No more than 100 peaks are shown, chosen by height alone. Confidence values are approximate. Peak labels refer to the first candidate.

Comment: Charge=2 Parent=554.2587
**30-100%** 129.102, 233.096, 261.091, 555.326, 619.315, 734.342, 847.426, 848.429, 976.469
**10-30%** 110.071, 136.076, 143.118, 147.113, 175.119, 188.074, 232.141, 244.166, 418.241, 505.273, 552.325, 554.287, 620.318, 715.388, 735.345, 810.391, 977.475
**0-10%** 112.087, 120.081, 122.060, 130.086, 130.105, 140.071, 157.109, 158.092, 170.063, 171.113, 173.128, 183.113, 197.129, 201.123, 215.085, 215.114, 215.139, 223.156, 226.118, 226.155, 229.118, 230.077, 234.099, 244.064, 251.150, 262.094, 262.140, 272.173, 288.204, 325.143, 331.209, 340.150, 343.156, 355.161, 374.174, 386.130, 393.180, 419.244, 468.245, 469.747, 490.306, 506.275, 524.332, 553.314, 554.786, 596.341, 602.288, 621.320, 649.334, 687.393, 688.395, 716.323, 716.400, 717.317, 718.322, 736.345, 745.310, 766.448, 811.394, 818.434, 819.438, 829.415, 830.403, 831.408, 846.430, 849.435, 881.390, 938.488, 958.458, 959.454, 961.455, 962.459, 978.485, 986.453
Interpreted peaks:
| m/z | ion |
|---|---|
| 175.119 | y1 |
| 232.141 | y2 |
| 331.209 | y3 |
| 418.241 | y4 |
| 505.273 | y5 |
| 619.315 | y6 |
| 734.342 | y7 |
| 847.426 | y8 |
| 976.469 | y9 |
| 261.091 | b2 |
| 374.174 | b3 |
| 157.109 | y1-H2O |
| 158.092 | y1-NH3 |
| 215.114 | y2-NH3 |
| 602.288 | y6-NH3 |
| 717.317 | y7-NH3 |
| 829.415 | y8-H2O |
| 830.403 | y8-NH3 |
| 958.458 | y9-H2O |
| 233.096 | a2 |
| 201.123 | int. ID-CO |
| 229.118 | int. ID |
| 230.077 | int. DN |
| 112.087 | Imm-R-NH3 |
| 234.099 | a2 13C |
| 262.094 | b2 13C |
| 419.244 | y4 13C |
| 506.275 | y5 13C |
| 620.318 | y6 13C |
| 621.320 | y6 13C2 |
| 718.322 | y7-NH3 13C |
| 735.345 | y7 13C |
| 736.345 | y7 13C2 |
| 831.408 | y8-NH3 13C |
| 848.429 | y8 13C |
| 849.435 | y8 13C2 |
| 959.454 | y9-H2O 13C |
| 977.475 | y9 13C |
| 978.485 | y9 13C2 |
Rank 1: MEIDNSSVGR (0.99)
Molecular formula: C43H74N14O18S; Error: +0.2 ppm; Matched intensity: 62%; Cleavages seen: 9 of 9; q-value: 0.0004; From protein: Succinyl-CoA synthetase subunit beta (GQ588_06370, A0A857DJE4); Residues: 208-217; Protein's organism: Dehalobacter restrictus; Precursor neutral mass: 1106.503 Da

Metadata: Peptides were produced with trypsin as the protease. MS instrument: Orbitrap Exploris 480 | fragmentation: HCD.